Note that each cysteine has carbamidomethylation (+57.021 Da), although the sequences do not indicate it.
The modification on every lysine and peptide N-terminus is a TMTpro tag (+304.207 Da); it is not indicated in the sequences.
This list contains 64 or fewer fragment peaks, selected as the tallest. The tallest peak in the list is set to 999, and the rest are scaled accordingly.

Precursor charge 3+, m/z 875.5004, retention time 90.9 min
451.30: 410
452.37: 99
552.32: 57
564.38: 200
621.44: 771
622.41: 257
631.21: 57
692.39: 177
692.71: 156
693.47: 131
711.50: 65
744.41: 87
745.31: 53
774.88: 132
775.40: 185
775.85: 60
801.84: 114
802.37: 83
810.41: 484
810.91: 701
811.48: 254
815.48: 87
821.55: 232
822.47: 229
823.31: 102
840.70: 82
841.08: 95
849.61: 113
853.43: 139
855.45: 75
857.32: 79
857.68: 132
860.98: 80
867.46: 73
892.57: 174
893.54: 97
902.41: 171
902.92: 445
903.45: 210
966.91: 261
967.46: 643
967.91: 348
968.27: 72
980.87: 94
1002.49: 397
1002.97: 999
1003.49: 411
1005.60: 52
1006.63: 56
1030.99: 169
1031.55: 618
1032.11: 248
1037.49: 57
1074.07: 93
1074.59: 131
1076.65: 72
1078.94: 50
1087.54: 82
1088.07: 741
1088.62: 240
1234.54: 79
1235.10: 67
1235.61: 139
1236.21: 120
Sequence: ARPLTTAQFEEALAEAGLK (confident, 99%)
PTMs: only the fixed ones
Molecular formula: C105[13C]14H196N26[15N]4O35
Precursor error: -1.4 ppm
Share of listed intensity explained: 53%
From protein: Methyltransferase domain-containing protein (KY5_1944c, A0A291Q5S7)
Residues: 198-216
Residues whose order the peaks leave open: A1-T6, A7-E11
Fragment matches:
y1 451.30
y1+i 452.37
y2 564.38
y3 621.44
y3+i 622.41
y4 692.39
b11²⁺ 775.40
b12²⁺ 810.91
y5 821.55
y13²⁺ 841.08
b13²⁺ 867.46
y6 892.57
y6+i 893.54
b14²⁺ 902.92
b15²⁺ 967.46
b16²⁺ 1002.97
y7 1005.60
b17²⁺ 1031.55
y8 1076.65
b18²⁺ 1088.07

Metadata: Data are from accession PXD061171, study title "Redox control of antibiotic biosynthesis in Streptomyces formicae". Sample from Streptomyces formicae. The sample: material: whole-cell biomass; medium: SFM agar; time: 5 days growth. Digestion was done with trypsin. These are CID spectra acquired on Orbitrap Eclipse. The fragment scans are low resolution (about ±0.5 m/z).